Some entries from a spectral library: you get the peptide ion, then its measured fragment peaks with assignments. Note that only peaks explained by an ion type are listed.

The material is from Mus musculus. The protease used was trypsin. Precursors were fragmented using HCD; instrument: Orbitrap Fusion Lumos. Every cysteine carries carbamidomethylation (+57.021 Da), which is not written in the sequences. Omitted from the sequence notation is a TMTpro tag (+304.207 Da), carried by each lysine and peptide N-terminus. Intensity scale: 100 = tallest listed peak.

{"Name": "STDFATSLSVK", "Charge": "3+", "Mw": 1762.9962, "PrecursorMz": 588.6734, "mz": [120.081, 155.082, 159.113, 161.092, 171.077, 173.092, 173.128, 183.113, 187.108, 189.087, 201.124, 270.145, 288.155, 305.215, 392.247, 451.320, 493.295, 550.389, 590.309, 608.322, 619.410, 637.421, 727.394, 732.496, 750.505, 755.390, 798.433, 819.528, 826.428, 837.537, 899.482, 909.467, 927.476, 938.584, 986.512, 996.496, 1014.506, 1196.611], "i": [39, 4, 6, 1, 8, 2, 9, 2, 2, 3, 6, 8, 3, 6, 6, 100, 3, 42, 3, 86, 4, 78, 4, 2, 10, 70, 5, 2, 45, 6, 1, 11, 12, 2, 1, 30, 8, 5], "annotation": ["imm. F", "internal AT-H2O", "internal SV-CO", "internal TS-CO", "internal TS-H2O", "internal AT", "internal SL-CO", "internal SL-H2O", "internal SV", "internal TS", "internal SL", "internal SLS-H2O", "internal SLS", "tag ion", "b1", "y1", "b2", "y2", "b3-H2O", "b3", "y3-H2O", "y3", "a4", "y4-H2O", "y4", "b4", "a5", "y5-H2O", "b5", "y5", "a6", "b6-H2O", "b6", "y6", "a7", "b7-H2O", "b7", "b9-H2O"]}
Certainty: 99%

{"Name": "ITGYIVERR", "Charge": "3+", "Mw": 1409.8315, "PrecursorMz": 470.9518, "mz": [102.055, 112.087, 136.076, 158.092, 166.114, 175.119, 280.169, 305.215, 314.193, 331.221, 336.712, 390.303, 418.246, 418.298, 443.236, 446.752, 460.264, 497.278, 501.335, 519.347, 541.322, 542.305, 558.356, 559.330, 576.367, 618.865, 655.391, 672.413, 711.435, 739.431, 852.517, 875.471, 892.501, 976.524, 993.548], "i": [11, 12, 70, 6, 73, 100, 8, 32, 15, 28, 10, 8, 7, 37, 20, 11, 9, 12, 7, 14, 6, 44, 7, 22, 69, 8, 21, 14, 25, 61, 13, 16, 10, 48, 28], "annotation": ["imm. E", "imm. R-NH3", "imm. Y", "y1-NH3", "y2²⁺", "y1", "y4²⁺", "tag ion", "y2-NH3", "y2", "y5²⁺", "a1", "y6²⁺", "b1", "y3-NH3", "y7²⁺", "y3", "y8²⁺", "b2-H2O", "b2", "y4-H2O", "y4-NH3", "b3-H2O", "y4", "b3", "b8²⁺", "y5-NH3", "y5", "a4", "b4", "b5", "y7-NH3", "y7", "y8-NH3", "y8"]}
Certainty: 99%